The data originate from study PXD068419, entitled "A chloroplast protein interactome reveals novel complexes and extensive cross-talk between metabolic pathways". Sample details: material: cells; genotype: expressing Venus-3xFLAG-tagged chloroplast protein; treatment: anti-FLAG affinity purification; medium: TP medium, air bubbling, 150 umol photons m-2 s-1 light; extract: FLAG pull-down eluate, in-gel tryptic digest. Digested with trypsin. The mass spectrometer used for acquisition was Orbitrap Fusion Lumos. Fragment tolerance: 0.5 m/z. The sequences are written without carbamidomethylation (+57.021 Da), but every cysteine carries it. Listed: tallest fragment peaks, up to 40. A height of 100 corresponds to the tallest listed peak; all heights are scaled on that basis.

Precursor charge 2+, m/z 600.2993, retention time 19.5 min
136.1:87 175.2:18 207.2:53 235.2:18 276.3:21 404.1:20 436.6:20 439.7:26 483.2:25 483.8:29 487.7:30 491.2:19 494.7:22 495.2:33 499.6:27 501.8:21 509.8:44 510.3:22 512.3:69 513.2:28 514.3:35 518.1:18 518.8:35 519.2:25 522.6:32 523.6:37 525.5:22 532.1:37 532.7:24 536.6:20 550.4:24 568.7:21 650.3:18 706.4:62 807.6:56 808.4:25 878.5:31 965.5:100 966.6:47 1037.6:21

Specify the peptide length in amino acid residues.
11 residues long.

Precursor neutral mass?
1198.584 Da; that is (m/z − 1.00728) times 2.

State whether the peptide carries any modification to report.
No modifications to list.

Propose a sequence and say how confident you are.
  YASATGHHVTR (99%)

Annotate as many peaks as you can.
175.2: y1+, 207.2: a2+, 235.2: b2+, 276.3: y2+, 439.7: y8++, 483.2: y9++, 495.2: y4-NH3+, 512.3: y4+, 513.2: y4+ M+1, 518.8: y10++, 706.4: y6+, 807.6: y7+, 808.4: y7+ M+1, 878.5: y8+, 965.5: y9+, 966.6: y9+ M+1

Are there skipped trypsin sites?
No missed cleavages.